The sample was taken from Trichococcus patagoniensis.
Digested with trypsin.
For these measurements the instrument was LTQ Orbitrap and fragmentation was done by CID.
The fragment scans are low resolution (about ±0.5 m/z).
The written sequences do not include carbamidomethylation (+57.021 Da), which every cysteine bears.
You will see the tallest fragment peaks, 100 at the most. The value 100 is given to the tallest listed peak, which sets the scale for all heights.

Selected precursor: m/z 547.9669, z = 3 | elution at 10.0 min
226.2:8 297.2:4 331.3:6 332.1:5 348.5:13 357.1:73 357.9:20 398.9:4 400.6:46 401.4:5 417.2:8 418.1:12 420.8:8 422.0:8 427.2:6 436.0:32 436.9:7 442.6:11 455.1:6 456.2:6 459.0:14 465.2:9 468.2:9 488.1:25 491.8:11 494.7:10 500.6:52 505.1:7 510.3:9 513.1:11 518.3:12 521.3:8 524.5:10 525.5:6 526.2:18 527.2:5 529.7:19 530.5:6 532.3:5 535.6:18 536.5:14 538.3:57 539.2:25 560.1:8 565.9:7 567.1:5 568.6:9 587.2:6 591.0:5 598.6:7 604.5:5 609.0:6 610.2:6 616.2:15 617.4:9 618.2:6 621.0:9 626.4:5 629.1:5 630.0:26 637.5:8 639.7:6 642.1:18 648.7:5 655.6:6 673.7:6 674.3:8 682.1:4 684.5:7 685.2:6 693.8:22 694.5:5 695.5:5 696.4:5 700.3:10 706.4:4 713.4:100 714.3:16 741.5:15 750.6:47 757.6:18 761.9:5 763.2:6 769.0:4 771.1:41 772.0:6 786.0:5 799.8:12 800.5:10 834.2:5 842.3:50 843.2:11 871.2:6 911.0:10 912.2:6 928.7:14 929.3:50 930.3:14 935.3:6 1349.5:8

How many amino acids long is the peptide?
The peptide is 16 residues long.

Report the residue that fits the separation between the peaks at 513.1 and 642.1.
Observed 129.0, residue mass 129.0, matched to glutamate (E).

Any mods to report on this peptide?
No modification to report.

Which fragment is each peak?
y7++: 357.1
y8++: 400.6
y4: 417.2
b8++: 422.0
y9++: 436.0
b9++: 465.2
y5: 488.1
y10-H2O++: 491.8
y10++: 500.6
b5: 513.1
y15+++: 524.5
b11-H2O++: 568.6
y6: 616.2
y12++: 630.0
b6: 642.1
b13++: 648.7
y13++: 693.8
y7: 713.4
y7 isotope: 714.3
y14++: 750.6
b7: 771.1
b7 isotope: 772.0
b8: 842.3
b8 isotope: 843.2
y9: 871.2
b9: 929.3
b9 isotope: 930.3
b14-H2O: 1349.5

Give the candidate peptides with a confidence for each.
AALKEEEASPQAAAKK (secure)

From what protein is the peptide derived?
Superfamily II DNA/RNA helicase (C8U37_11046, A0A2T5IJX8), residues 398 to 413.

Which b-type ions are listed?
b5, b6, b7, b8, b9 and b13.

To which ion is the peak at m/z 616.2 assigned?
The signal at m/z 616.2 corresponds to y6, namely the last 6 residues (QAAAKK), charge 1+.

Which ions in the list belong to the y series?
y4, y5, y6, y7, y8, y9, y10, y12, y13, y14 and y15.